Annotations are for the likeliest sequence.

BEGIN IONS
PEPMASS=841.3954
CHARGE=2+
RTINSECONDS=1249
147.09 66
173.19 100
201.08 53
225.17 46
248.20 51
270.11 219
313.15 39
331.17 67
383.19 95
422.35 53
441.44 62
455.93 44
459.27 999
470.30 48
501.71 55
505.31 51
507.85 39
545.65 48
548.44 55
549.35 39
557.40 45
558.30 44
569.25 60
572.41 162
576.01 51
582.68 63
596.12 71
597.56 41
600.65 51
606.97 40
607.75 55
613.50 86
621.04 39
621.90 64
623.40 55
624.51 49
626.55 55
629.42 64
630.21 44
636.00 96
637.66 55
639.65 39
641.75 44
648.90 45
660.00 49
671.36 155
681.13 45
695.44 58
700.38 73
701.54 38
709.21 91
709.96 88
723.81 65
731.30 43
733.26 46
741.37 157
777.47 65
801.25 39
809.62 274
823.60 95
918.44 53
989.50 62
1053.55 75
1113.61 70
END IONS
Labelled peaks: 147.09 = y1, 173.19 = a2, 201.08 = b2, 248.20 = y2, 422.35 = y4, 569.25 = y5, 623.40 = y6-NH3, 629.42 = b6, 700.38 = b7, 701.54 = b7 13C, 741.37 = y14 2+, 1053.55 = y10, 1113.61 = b11
Putative IDs: {"TVFGSHADNLAM[Oxidation]SSTK": 0.99}
PTMs: oxidation on M12
Monoisotopic mass: 1680.7777 Da
Precursor mass error: -0.9 ppm
Matched intensity: 17%
Backbone bonds with an ion: 7 of 15
Source protein: 3-oxoacyl-[acyl-carrier-protein] synthase 2 (Ccel_0686, B8I7Q9)
Protein's organism: Ruminiclostridium cellulolyticum
Neutral mass: 1680.776 Da

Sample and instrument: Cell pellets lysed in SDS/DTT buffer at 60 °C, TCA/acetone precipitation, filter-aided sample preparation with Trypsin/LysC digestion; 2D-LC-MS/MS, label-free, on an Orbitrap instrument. Conditions of this sample: organism: Ruminiclostridium cellulolyticum + Desulfovibrio vulgaris + Methanospirillum hungatei + Methanosaeta concilii; strain: H10 + Hildenborough + JF-1 + GP6; material: cells (quad-culture cell pellet); medium: modified VM medium with 10 g/L cellulose. The digesting enzyme was trypsin. The instrument in this experiment was LTQ Orbitrap Elite; ions were fragmented by HCD. Fragment tolerance: 0.5 m/z.